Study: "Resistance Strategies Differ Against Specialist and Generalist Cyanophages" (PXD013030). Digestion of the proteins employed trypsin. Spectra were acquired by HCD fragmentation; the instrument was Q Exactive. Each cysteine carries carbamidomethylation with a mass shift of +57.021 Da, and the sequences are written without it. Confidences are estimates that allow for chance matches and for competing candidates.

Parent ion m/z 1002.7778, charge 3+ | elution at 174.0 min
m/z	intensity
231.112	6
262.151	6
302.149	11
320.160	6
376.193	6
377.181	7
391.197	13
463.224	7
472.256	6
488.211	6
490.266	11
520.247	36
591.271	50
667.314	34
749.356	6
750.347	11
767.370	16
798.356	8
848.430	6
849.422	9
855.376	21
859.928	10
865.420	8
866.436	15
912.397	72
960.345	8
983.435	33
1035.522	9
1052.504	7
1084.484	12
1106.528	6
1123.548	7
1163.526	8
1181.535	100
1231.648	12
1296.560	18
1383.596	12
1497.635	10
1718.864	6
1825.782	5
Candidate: FTAAVNYVADAGEAENSDPTAGGMFGSNSR (confident)
Mods: none | Chemical formula: C126H188N36O48S | Precursor error: +0.6 ppm | Backbone bonds with an ion: 21 of 29 | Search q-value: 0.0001
Assignments:
231.112	6	b2-18
262.151	6	y2
302.149	11	b3-18
320.160	6	b3
376.193	6	y3
377.181	7	internal-VNY
391.197	13	b4
463.224	7	y4
472.256	6	b5-18
488.211	6	unassigned
490.266	11	b5
520.247	36	y5
591.271	50	y12^2
667.314	34	y6
749.356	6	b7-18
750.347	11	b7-17
767.370	16	b7
798.356	8	y7
848.430	6	b8-18
849.422	9	unassigned
855.376	21	y8
859.928	10	unassigned
865.420	8	unassigned
866.436	15	b8
912.397	72	y9
960.345	8	unassigned
983.435	33	y10
1035.522	9	unassigned
1052.504	7	b10
1084.484	12	y11
1106.528	6	unassigned
1123.548	7	b11
1163.526	8	b12-17
1181.535	100	y12
1231.648	12	unassigned
1296.560	18	y13
1383.596	12	y14
1497.635	10	y15
1718.864	6	unassigned
1825.782	5	b18